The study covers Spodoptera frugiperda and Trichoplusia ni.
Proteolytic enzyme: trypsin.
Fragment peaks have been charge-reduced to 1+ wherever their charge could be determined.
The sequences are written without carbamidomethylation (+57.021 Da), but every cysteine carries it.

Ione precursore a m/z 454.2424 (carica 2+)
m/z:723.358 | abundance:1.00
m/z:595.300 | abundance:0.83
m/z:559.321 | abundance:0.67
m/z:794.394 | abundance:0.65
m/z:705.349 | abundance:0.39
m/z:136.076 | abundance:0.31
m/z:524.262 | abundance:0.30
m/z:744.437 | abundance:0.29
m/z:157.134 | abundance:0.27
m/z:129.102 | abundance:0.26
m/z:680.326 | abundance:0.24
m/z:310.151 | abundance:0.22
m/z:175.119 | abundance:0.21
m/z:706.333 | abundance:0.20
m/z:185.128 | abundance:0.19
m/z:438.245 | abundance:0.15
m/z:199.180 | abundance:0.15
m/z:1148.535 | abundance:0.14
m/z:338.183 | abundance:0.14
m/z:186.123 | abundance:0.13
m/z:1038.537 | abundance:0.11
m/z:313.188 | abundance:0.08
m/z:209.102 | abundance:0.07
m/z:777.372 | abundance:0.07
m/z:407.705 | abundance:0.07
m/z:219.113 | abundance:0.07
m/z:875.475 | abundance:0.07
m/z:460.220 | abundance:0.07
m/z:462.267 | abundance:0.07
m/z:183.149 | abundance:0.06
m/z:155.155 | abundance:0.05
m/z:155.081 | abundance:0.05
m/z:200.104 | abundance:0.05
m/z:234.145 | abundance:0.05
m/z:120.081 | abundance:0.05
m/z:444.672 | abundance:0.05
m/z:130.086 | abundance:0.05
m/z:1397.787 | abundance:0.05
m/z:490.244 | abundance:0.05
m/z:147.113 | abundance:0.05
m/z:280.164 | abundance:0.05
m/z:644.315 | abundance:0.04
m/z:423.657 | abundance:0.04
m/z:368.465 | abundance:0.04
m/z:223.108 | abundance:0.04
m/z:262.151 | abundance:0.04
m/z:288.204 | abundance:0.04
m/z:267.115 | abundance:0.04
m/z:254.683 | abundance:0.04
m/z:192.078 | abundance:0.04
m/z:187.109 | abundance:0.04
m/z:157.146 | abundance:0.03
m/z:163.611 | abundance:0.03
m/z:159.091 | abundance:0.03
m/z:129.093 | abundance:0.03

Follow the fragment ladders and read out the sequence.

The precursor sits at m/z 454.2424 with charge 2+, so the neutral mass is 906.470 Da.

Start at 19.018 (water plus a proton) and follow the y series from the C-terminus:
y1 175.119: +156.101 = R
y2 338.183: +163.064 = Y
y3 524.262: +186.079 = W
y4 595.300: +71.038 = A
y5 723.358: +128.058 = Q
y6 794.394: +71.036 = A
Final y -> MH+: 113.08 = L/I

b ions, from the N-terminus, starting at a proton (1.007):
b2 185.128: +184.121 = maybe A + L/I; order not shown
b3 313.188: +128.060 = Q

The peptide in the match is LAQAWYR, at 906.471 Da by calculation. The ladders do not distinguish L from I.

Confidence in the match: 99%
Marked peaks: y5 = 723.358, y4 = 595.300, y6 = 794.394, immonium Y = 136.076, y3 = 524.262, a2 = 157.134, y1 = 175.119, y5-NH3 = 706.333, b2 = 185.128, y2 = 338.183, b3 = 313.188, y6-NH3 = 777.372, int. AQ = 200.104, immonium W = 159.091